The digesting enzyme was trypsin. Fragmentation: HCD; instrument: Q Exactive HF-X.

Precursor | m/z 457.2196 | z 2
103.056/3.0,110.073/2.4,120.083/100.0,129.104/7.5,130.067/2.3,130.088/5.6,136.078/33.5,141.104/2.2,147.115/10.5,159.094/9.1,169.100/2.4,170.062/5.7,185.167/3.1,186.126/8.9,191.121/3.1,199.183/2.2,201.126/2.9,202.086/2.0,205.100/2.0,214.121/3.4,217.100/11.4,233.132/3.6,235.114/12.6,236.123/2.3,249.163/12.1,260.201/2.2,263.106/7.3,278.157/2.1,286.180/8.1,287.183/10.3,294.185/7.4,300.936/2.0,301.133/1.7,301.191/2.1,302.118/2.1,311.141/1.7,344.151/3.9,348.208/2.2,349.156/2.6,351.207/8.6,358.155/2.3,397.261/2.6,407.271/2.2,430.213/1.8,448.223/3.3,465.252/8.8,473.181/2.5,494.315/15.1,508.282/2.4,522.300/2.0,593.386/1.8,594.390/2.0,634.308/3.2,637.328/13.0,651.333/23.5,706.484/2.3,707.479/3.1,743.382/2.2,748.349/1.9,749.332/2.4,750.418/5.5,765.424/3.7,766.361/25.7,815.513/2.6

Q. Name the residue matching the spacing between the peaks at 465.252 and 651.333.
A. The two peaks differ by 186.081; this matches tryptophan (W), residue mass 186.079.

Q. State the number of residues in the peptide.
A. 7 residues long.

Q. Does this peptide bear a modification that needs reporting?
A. Negative.

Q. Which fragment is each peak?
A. 120.08 is imm(F) | 766.36 is y6 | 651.33 is y5 | 147.12 is y1 | 159.09 is imm(W) | 465.25 is y4 | 351.21 is y3 | 129.10 is y1-H2O | 294.19 is y2 | 263.11 is b2 | 130.09 is y1-NH3 | 233.13 is y4^2+ | 448.22 is y4-NH3 | 634.31 is y5-NH3 | 473.18 is internal DWNG | 749.33 is y6-NH3 | 358.16 is internal WNG | 302.12 is internal DW | 205.10 is internal GF | 748.35 is y6-H2O | 301.13 is internal WN

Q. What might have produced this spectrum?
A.
  FDWNGFK, probability 99%

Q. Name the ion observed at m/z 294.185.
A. For m/z 294.185, the assignment is y2: the last 2 residues (FK), charge 1+.

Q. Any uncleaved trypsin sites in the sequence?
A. Missed cleavages: none.

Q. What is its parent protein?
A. Lipoprotein (CKN69_01035, A0A2R8A0K4, Carnobacterium divergens), residues 67 to 73.

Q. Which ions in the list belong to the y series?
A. y1, y2, y3, y4, y5 and y6.